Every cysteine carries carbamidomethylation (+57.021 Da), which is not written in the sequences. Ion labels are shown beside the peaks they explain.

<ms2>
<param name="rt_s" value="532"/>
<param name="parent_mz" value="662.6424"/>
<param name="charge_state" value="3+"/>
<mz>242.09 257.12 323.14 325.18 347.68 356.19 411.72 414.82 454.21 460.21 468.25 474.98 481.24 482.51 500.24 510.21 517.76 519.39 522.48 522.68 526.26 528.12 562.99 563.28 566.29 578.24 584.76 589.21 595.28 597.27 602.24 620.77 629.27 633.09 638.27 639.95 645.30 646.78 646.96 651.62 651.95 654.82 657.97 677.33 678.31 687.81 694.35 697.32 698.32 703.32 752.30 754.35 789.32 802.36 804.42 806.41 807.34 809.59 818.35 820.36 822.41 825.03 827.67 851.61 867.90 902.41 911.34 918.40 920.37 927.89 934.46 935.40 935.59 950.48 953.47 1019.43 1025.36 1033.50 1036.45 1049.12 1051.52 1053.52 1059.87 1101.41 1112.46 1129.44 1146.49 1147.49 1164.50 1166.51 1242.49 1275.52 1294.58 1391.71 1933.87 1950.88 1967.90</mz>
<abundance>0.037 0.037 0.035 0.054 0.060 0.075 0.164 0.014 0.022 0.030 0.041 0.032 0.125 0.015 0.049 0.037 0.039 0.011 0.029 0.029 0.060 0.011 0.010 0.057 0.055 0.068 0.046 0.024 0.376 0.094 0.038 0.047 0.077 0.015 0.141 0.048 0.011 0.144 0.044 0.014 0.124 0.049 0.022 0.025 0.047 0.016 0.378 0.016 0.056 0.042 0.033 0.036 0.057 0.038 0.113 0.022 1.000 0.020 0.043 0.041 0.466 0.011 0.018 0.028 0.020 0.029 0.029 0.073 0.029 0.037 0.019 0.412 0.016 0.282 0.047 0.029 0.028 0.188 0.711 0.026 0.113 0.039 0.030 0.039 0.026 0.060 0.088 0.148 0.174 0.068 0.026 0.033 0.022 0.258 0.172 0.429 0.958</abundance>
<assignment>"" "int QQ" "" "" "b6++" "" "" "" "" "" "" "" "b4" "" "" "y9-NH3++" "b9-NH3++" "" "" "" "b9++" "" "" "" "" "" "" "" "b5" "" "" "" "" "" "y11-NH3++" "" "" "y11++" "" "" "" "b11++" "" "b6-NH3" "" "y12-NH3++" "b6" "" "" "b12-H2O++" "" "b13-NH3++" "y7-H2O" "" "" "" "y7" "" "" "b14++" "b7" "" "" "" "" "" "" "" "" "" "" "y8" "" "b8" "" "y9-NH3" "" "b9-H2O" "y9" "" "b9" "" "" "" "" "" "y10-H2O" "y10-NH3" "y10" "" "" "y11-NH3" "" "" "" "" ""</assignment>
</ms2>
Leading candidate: HTELNVQQTQEDTDEAK
Probability correct: 0.99
Molecular formula: C80H128N24O35 | Precursor mass error: +4.0 ppm | Bonds covered: 9 of 16 | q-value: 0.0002 | Specificity: one end was not made by the enzyme | Residues the ladder does not order: H1-L4, D12-D14, E15-K17

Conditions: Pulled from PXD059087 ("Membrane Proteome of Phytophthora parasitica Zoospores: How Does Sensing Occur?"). Sample organism: Phytophthora nicotianae. Sample details: material: zoospore flagella membrane fraction; time: zoospore stage; medium: V8 liquid medium, then 2% water agar for 7 days, zoospores released in water; extract: membrane-enriched (Mem-PER), SDS-PAGE gel band in-gel tryptic digest. The digest was prepared with trypsin. Recorded on timsTOF Pro.